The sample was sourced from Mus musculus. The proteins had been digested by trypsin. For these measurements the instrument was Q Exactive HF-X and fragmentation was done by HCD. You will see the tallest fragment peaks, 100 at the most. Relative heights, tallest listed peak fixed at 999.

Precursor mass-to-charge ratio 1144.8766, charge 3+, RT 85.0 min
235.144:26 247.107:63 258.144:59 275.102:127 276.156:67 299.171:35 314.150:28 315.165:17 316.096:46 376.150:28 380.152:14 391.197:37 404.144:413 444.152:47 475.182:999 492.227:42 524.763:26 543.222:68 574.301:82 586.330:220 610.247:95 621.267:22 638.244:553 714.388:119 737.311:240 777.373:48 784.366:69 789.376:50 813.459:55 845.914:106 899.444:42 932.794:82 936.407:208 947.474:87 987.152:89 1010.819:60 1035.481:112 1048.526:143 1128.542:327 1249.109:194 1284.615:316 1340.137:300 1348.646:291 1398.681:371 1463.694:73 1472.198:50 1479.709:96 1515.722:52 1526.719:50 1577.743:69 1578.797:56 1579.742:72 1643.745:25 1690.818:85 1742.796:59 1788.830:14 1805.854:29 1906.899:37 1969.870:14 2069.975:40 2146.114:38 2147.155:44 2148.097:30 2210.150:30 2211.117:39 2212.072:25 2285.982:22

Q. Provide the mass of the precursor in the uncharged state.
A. The m/z less the proton mass (1.00728), all multiplied by 3, is 3431.608 Da.

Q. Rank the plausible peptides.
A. (-17.03)-QYEAYVQALEGKYTDLNSNDVTGLRESEEK
Posterior probability: 99%

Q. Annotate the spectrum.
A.
y2	276.16
y4	492.23
y5	621.27
y6	777.37
y8	947.47
y9	1048.53
y9^2	524.76
y10^2	574.30
y13	1463.69
y14	1577.74
y14^2	789.38
y15	1690.82
y15^2	845.91
y16	1805.85
y17	1906.90
y18	2069.98
y18^2	1035.48
y22^2	1249.11
y23^2	1284.62
y24^2	1348.65
y26^2	1479.71
y28^2	1579.74
b2	275.10
b3	404.14
b4	475.18
b5	638.24
b6	737.31
b8	936.41
b13	1526.72
b15	1742.80
b20	2285.98
b29^2	1643.75
y2-H2O	258.14
y16-NH3	1788.83
y24-NH3^2	1340.14
a2	247.11
a3	376.15
a5	610.25
internal VQA	299.17
internal EGK	315.17
internal YVQ	391.20

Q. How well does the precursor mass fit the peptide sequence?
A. The theoretical m/z is 1144.8741, which gives an error of +2.2 ppm.

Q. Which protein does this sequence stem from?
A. Pre-mRNA-splicing regulator WTAP (Wtap, Q9ER69), residues 32 to 61.

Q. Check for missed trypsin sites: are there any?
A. Total missed: 2 (after K12 and R25).

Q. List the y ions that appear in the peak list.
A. y2, y4, y5, y6, y8, y9, y10, y13, y14, y15, y16, y17, y18, y22, y23, y24, y26 and y28.